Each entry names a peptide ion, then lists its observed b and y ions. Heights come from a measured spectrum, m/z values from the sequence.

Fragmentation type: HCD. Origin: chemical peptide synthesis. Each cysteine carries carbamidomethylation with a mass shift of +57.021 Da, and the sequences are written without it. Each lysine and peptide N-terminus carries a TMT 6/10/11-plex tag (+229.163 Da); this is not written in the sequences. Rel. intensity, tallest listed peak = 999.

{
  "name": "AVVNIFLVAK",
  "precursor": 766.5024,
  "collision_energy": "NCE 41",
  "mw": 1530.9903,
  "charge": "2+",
  "x": [301.207,376.276,400.276,447.313,499.344,546.381,613.387,659.465,726.471,806.534,873.540,919.618,986.624,1033.661,1085.692,1132.729,1156.729,1231.798],
  "y": [999,450,939,549,500,330,989,220,500,270,420,70,200,90,70,70,20,20],
  "assignment": ["b1","y1","b2","y2","b3","y3","b4","y4","b5","y5","b6","y6","b7","y7","b8","y8","b9","y9"]
}

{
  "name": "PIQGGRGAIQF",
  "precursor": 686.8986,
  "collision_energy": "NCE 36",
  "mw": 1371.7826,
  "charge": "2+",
  "x": [166.086,294.145,419.758,440.307,483.788,540.330,568.366,604.359,625.387,682.409,805.432,933.490,966.568,1046.574,1079.652],
  "y": [275,275,275,575,250,325,649,899,250,325,749,999,150,524,175],
  "assignment": ["y1","y2","b6++","b2","b8++","b9++","b3","b10++","b4","b5","y8","y9","b8","y10","b9"]
}

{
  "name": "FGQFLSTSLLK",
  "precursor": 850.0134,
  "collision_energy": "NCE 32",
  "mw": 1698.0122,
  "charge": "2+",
  "x": [376.276,377.239,434.260,489.360,562.319,602.444,689.476,709.387,790.524,822.471,877.556,909.503,990.640,1010.551,1097.583,1137.708,1210.667,1265.767,1322.788,1323.751],
  "y": [999,460,240,450,569,190,300,529,290,500,669,240,360,140,180,260,190,70,270,420],
  "assignment": ["y1","b1","b2","y2","b3","y3","y4","b4","y5","b5","y6","b6","y7","b7","b8","y8","b9","y9","y10","b10"]
}

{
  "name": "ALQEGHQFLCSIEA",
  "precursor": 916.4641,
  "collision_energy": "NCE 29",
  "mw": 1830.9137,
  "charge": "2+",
  "x": [219.098,301.207,332.182,414.291,497.269,542.350,570.804,579.244,627.346,671.393,692.328,707.361,728.414,750.877,807.419,865.473,871.940,967.455,993.531,1140.600,1253.684],
  "y": [33,67,22,67,688,67,843,100,977,100,33,855,89,710,211,300,999,33,255,155,222],
  "assignment": ["y2","b1","y3","b2","b7++","b3","b8++","y5","b9++","b4","y6","b10++","b5","b11++","b12++","b6","b13++","y8","b7","b8","b9"]
}

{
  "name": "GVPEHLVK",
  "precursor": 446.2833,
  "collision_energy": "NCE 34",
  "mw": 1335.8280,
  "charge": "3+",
  "x": [287.192,363.247,375.211,376.276,386.260,431.753,475.344,481.287,483.313,588.428,612.355,725.487,749.414],
  "y": [20,130,999,430,340,120,839,10,20,410,799,30,60],
  "assignment": ["b1","y4++","b5++","y1","b2","b6++","y2","b7++","b3","y3","b4","y4","b5"]
}

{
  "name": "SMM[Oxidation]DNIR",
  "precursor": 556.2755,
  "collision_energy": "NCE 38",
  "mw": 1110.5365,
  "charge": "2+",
  "x": [175.119,288.203,317.202,402.246,448.243,517.273,595.278,710.305,824.348,937.432],
  "y": [739,120,160,999,140,90,40,110,100,20],
  "assignment": ["y1","y2","b1","y3","b2","y4","b3","b4","b5","b6"]
}

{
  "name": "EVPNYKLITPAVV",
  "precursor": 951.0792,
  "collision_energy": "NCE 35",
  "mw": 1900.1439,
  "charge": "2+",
  "x": [217.155,288.192,359.213,385.245,458.281,486.292,555.334,595.353,651.895,669.377,708.437,758.961,807.487,832.440,843.006,892.540,1069.718,1189.698,1302.782,1415.866,1443.877,1516.914],
  "y": [90,20,999,180,829,60,20,529,789,60,709,659,60,60,300,90,10,70,70,50,50,30],
  "assignment": ["y2","y3","b1","y4","b2","y5","b3","b6++","b7++","b4","b8++","b9++","b10++","b5","b11++","b12++","y8","b6","b7","b8","y11","b9"]
}

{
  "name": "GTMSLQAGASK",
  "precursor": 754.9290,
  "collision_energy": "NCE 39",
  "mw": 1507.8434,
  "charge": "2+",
  "x": [287.192,376.276,388.239,463.308,519.280,534.345,591.366,606.312,662.403,719.396,790.462,847.455,903.546,918.492,975.513,990.578,1046.550,1121.619],
  "y": [272,522,545,545,500,204,772,999,795,568,431,704,227,318,295,272,182,114],
  "assignment": ["b1","y1","b2","y2","b3","y3","y4","b4","y5","b5","y6","b6","y7","b7","b8","y8","b9","y9"]
}

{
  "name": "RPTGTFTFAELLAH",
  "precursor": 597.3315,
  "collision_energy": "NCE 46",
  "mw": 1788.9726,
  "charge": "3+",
  "x": [156.077,227.114,340.198,371.724,386.271,445.258,495.782,569.316,604.835,669.356,742.441,889.509,990.557,1137.625,1208.662,1337.705],
  "y": [999,200,20,30,60,70,300,310,240,150,10,20,50,20,20,40],
  "assignment": ["y1","y2","y3","b5++","b1","b6++","b7++","b8++","b9++","b10++","b5","b6","b7","b8","b9","b10"]
}

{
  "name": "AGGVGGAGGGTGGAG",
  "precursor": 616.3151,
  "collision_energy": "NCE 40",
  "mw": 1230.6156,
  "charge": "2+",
  "x": [147.076,204.098,261.119,301.207,358.229,415.250,514.319,571.340,628.362,699.399,756.420,813.442,870.463,971.511,1028.532,1085.554],
  "y": [200,70,50,150,100,240,410,330,999,649,460,350,240,60,20,20],
  "assignment": ["y2","y3","y4","b1","b2","b3","b4","b5","b6","b7","b8","b9","b10","b11","b12","b13"]
}